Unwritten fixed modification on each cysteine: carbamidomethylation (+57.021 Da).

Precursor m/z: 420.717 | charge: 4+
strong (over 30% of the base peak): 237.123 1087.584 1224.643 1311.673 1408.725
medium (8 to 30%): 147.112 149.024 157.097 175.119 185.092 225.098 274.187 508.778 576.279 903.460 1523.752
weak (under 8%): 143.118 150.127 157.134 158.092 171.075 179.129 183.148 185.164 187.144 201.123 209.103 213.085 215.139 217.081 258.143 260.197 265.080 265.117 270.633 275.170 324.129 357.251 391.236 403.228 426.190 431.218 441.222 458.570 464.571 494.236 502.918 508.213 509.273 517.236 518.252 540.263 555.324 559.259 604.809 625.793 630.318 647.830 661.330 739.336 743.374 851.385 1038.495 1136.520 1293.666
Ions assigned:
175.119,y1
274.187,y2
403.228,y3
518.252,y4
903.460,y8
508.778,y9++
1087.584,y10
1224.643,y11
1311.673,y12
1408.725,y13
1523.752,y14
157.097,b2
158.092,y1-NH3
1293.666,y12-H2O
647.830,y12-NH3++
185.092,internal PS
187.144,internal IT-CO
209.103,internal HA
213.085,internal DP
215.139,internal IT
225.098,internal SH
Best candidate: GVDPSHAITGARDEVR (99%)
PTMs: none; Formula: C69H114N24O25; Matched intensity: 73%; Cleavages seen: 11 of 15; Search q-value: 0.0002; Protein's organism: Caenorhabditis elegans

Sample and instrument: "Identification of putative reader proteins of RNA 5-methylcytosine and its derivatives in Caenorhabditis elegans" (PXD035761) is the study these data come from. Biological source: Caenorhabditis elegans. The sample: material: whole worm lysate, RNA bait pulldown; time: gravid adult; medium: NGM plates with E. coli HB101. Peptides were generated by digestion with trypsin. Acquired on Q Exactive. Fragment peaks have been charge-reduced to 1+ wherever their charge could be determined.